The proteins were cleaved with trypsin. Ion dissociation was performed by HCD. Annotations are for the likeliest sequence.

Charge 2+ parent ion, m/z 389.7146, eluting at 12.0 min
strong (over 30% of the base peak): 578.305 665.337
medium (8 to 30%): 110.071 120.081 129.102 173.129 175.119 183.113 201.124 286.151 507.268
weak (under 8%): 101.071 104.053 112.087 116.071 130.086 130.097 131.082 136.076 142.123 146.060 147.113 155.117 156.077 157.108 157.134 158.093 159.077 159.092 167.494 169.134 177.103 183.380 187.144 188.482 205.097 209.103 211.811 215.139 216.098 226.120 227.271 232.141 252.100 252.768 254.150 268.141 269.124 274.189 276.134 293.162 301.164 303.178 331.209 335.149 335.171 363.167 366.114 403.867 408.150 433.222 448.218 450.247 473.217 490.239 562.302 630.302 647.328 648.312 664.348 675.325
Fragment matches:
175.119	y1
303.178	y2
450.247	y3
507.268	y4
578.305	y5
665.337	y6
201.124	b2
157.108	y1-H2O
158.093	y1-NH3
286.151	y2-NH3
433.222	y3-NH3
490.239	y4-NH3
647.328	y6-H2O
648.312	y6-NH3
183.113	b2-H2O
254.150	b3-H2O
173.129	a2
131.082	int(SA-CO)
159.077	int(SA)
177.103	int(GF-CO)
205.097	int(GF)
216.098	int(SAG)
276.134	int(FQ)
363.167	int(SAGF)
101.071	immonium Q
112.087	immonium R-NH3
120.081	immonium F
Top hit: ISAGFQR, firm, 99%
Modified residues: none; Share of listed intensity explained: 72%; Backbone bonds with an ion: 6 of 6; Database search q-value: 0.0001; Stretches of unproven order: none